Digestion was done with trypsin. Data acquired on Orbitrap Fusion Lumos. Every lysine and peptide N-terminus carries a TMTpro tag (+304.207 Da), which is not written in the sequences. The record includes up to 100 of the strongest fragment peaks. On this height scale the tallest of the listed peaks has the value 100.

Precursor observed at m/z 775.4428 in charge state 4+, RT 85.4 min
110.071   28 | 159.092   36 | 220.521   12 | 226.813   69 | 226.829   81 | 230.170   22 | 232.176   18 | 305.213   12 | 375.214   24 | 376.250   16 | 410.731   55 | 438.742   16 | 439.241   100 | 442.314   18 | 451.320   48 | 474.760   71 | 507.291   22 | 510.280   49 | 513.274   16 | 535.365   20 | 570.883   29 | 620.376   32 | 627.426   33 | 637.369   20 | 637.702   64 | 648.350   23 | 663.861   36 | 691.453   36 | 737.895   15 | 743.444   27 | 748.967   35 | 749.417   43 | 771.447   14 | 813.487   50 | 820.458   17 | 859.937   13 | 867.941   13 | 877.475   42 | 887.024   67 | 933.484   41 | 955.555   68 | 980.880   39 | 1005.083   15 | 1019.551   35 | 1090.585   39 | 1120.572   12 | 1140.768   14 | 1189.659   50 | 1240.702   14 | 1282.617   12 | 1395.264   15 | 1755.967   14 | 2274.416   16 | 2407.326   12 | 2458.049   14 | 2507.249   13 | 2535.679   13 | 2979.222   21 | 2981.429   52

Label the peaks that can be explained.
451.320	y(1) +K
442.314	y(2)++ +K
535.365	y(4)++ +SV
1140.768	y(5) +A
570.883	y(5)++
627.426	y(6)++ +L
691.453	y(7)++ +Q
748.967	y(8)++ +D
813.487	y(9)++ +E
887.024	y(10)++ +F
955.555	y(11)++ +H
637.369	y(11)+++
1005.083	y(12)++ +V
376.250	b(1) +A
507.291	b(2) +M
620.376	b(3) +I
749.417	b(4) +E
820.458	b(5) +A
877.475	b(6) +G
1019.551	b(8) +AA
1090.585	b(9) +A
1189.659	b(10) +V
663.861	b(11)++ +H
110.071	imm H
305.213	intact tag

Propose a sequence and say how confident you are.
1) AMIEAGAAAVHFEDQLASVKK: confident

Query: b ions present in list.
b1, b2, b3, b4, b5, b6, b8, b9, b10 and b11.